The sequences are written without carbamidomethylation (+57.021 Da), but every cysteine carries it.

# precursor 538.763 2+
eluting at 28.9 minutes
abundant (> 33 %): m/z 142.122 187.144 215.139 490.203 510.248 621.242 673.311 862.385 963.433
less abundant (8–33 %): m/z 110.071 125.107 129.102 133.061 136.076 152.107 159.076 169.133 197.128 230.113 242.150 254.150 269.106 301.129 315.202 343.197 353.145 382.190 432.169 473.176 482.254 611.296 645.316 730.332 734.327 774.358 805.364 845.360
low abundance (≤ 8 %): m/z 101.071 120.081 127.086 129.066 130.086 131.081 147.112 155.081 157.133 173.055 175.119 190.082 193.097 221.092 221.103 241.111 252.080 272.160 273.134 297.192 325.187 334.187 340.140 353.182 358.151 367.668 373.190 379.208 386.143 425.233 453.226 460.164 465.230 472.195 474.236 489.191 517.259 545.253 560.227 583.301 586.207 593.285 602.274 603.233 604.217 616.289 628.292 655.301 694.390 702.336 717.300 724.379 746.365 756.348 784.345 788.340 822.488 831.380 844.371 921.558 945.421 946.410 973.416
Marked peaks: 101.071 int GA-CO, 110.071 H immonium, 129.066 int GA, 131.081 int TG-CO, 133.061 y1+, 136.076 Y immonium, 159.076 int TG, 173.055 y2-NH3+, 187.144 a2+, 190.082 y2+, 193.097 int YG-CO, 197.128 b2-H2O+, 215.139 b2+, 221.092 int YG, 230.113 int TGA, 241.111 int MH-CO, 242.150 int GAI, 254.150 b3-H2O+, 269.106 int MH, 272.160 b3+, 273.134 int HY-CO, 301.129 int HY, 315.202 a4+, 325.187 b4-H2O+, 343.197 b4+, 353.145 y3+, 358.151 int HYG, 367.668 y6++, 373.190 int GAIM, 382.190 int IMH, 432.169 int MHY, 453.226 int AIMH, 472.195 y4-H2O+, 473.176 y4-NH3+, 489.191 int MHYG, 490.203 y4+, 545.253 int IMHY, 604.217 y5-NH3+, 621.242 y5+, 717.300 y6-NH3+, 724.379 b7+, 734.327 y6+, 788.340 y7-NH3+, 805.364 y7+, 845.360 y8-NH3+, 862.385 y8+, 945.421 y9-H2O+, 946.410 y9-NH3+, 963.433 y9+
Candidate sequences:
1) LTGAIMHYGN (99%)
Molecular formula: C47H73N13O14S; Calculated monoisotopic mass: 1075.5121 Da; Explained intensity: 66%; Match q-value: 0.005; Protein match: Myosin-6 (MYH6, P13533); Position in protein: 353-362; Protein's organism: Homo sapiens; Observed mass: 1075.511 Da; Termini: one end was not made by the enzyme; Residues the ladder does not order: none

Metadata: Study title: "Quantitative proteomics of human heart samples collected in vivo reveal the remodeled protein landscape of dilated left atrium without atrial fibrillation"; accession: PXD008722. organism=Homo sapiens. Conditions of this sample: material: right atrium biopsy; clinical group: mitral valve regurgitation; fraction: 9. Digestion enzyme: trypsin. MS instrument: Q Exactive | fragmentation: HCD.